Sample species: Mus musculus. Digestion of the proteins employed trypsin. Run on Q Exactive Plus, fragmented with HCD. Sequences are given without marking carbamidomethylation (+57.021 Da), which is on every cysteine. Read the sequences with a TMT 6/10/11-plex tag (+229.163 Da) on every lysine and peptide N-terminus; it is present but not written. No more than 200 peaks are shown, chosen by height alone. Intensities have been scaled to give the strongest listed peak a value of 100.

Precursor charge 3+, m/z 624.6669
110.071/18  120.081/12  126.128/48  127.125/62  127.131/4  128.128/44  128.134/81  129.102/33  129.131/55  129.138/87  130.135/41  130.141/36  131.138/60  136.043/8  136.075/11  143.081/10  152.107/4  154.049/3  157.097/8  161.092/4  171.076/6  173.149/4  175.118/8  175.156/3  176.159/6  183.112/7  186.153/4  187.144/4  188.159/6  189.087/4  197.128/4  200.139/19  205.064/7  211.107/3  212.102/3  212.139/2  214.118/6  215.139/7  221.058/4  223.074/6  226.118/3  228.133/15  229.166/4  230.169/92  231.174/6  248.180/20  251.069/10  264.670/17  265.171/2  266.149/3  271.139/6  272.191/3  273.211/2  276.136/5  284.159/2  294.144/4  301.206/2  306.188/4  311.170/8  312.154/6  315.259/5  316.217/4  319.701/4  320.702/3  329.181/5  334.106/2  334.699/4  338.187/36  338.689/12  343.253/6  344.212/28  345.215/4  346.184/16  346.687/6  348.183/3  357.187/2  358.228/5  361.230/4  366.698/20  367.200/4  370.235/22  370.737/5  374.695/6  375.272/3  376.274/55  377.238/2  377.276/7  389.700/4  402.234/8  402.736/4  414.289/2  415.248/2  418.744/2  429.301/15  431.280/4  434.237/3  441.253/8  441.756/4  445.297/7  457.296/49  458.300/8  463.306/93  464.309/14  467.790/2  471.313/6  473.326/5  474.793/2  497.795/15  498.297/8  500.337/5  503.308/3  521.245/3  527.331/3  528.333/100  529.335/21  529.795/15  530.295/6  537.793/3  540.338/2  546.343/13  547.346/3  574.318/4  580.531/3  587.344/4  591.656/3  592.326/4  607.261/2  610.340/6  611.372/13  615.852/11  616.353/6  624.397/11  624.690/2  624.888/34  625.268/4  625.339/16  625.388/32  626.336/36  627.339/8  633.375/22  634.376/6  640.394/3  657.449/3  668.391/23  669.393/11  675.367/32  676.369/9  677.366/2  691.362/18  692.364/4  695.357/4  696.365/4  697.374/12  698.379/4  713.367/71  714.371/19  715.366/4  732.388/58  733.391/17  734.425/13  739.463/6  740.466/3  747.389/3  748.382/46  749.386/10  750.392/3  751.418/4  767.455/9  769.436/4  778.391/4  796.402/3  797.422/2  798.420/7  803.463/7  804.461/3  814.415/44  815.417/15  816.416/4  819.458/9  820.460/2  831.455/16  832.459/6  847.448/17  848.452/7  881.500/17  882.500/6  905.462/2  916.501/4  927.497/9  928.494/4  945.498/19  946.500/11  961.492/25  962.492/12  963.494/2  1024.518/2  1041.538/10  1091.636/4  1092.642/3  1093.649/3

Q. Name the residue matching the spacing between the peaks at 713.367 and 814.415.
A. The separation is 101.048, consistent with threonine (T) at residue mass 101.048.

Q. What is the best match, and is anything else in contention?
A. NLAM(ox)GVNLTSM(diox)SK [very likely, 90%]

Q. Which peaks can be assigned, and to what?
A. [(126.13, "reporter ion"), (127.13, "reporter ion"), (127.13, "reporter ion"), (128.13, "reporter ion"), (128.13, "reporter ion"), (129.10, "int. GV-CO"), (129.13, "reporter ion"), (129.14, "reporter ion"), (130.14, "reporter ion"), (130.14, "reporter ion"), (131.14, "reporter ion"), (157.10, "int. GV"), (161.09, "int. TS-CO"), (171.08, "int. TS-H2O"), (187.14, "int. LT-CO"), (189.09, "int. TS"), (197.13, "int. LT-H2O"), (200.14, "int. NL-CO"), (205.06, "int. M(ox)G"), (214.12, "int. VN"), (215.14, "int. LT"), (223.07, "int. SM(diox)-CO"), (228.13, "int. NL"), (230.17, "tag ion"), (231.17, "tag ion+i"), (251.07, "int. SM(diox)"), (271.14, "int. GVN"), (311.17, "int. NLT-H2O"), (316.22, "a1"), (329.18, "int. NLT"), (344.21, "b1"), (345.22, "b1+i"), (348.18, "y4-H2O(2+)"), (357.19, "y4(2+)"), (376.27, "y1"), (377.28, "y1+i"), (429.30, "a2"), (445.30, "y2-H2O"), (457.30, "b2"), (458.30, "b2+i"), (463.31, "y2"), (464.31, "y2+i"), (500.34, "a3"), (528.33, "b3"), (529.34, "b3+i"), (611.37, "b4-CH4SO"), (626.34, "y3"), (627.34, "y3+i"), (668.39, "b5-CH4SO"), (669.39, "b5-CH4SO+i"), (675.37, "b4"), (676.37, "b4+i"), (677.37, "b4+2i"), (695.36, "y4-H2O"), (696.37, "y4-H2O+i"), (713.37, "y4"), (714.37, "y4+i"), (732.39, "b5"), (733.39, "b5+i"), (767.46, "b6-CH4SO"), (796.40, "y5-H2O"), (803.46, "a6"), (804.46, "a6+i"), (814.42, "y5"), (815.42, "y5+i"), (816.42, "y5+2i"), (831.46, "b6"), (832.46, "b6+i"), (881.50, "b7-CH4SO"), (882.50, "b7-CH4SO+i"), (927.50, "y6"), (928.49, "y6+i"), (945.50, "b7"), (946.50, "b7+i"), (1024.52, "y7-NH3"), (1041.54, "y7")]

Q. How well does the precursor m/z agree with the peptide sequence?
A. Taking 624.6705 as the calculated m/z, the error equals -5.8 ppm.

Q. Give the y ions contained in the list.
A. y1, y2, y3, y4, y5, y6 and y7.

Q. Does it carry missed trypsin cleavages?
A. There are none.